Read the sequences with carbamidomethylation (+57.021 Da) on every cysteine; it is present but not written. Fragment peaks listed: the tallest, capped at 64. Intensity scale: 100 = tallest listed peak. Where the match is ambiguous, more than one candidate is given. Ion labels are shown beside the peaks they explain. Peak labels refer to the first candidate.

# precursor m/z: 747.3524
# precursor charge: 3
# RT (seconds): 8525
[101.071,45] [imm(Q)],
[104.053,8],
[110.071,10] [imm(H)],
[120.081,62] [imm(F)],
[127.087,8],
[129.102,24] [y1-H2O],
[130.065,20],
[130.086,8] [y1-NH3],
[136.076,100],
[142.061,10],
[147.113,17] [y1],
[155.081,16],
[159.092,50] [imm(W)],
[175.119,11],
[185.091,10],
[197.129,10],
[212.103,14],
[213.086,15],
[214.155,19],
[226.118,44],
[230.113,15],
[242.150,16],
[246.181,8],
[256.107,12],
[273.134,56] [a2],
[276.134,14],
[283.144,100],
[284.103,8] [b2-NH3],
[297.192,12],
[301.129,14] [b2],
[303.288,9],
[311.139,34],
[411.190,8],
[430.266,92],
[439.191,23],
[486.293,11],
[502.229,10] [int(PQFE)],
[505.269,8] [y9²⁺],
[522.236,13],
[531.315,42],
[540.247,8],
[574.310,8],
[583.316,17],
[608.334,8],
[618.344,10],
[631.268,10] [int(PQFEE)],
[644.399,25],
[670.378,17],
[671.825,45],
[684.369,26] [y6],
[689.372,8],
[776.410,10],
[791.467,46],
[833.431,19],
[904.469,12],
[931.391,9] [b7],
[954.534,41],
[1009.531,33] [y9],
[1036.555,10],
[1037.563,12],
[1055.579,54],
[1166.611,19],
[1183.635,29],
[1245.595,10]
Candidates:
1. NWPQFEEWNPDLPHTTTK (prob. 0.85)
Modified residues: none
Monoisotopic mass: 2239.0334 Da
Error: +0.9 ppm
Explained intensity: 26%
Bonds covered: 5 of 17
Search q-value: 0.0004
Protein: Protein kinase C and casein kinase substrate in neurons protein 1 (PACSIN1, Q9BY11)
Residues: 298-315
Protein's organism: Homo sapiens
Precursor neutral mass: 2239.035 Da
Residues the ladder does not order: N1-W2, P3-E7, W8-N9, P10-L12, P13-T17

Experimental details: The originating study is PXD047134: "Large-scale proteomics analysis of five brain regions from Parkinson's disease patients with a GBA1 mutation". Taxon: Homo sapiens. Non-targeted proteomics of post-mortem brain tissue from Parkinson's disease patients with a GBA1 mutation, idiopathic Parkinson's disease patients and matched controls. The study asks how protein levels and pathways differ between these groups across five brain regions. Experimental condition: material: brain tissue; clinical group: idiopathic Parkinson's disease. The protease used was trypsin. Precursors were fragmented using HCD; instrument: Q Exactive HF.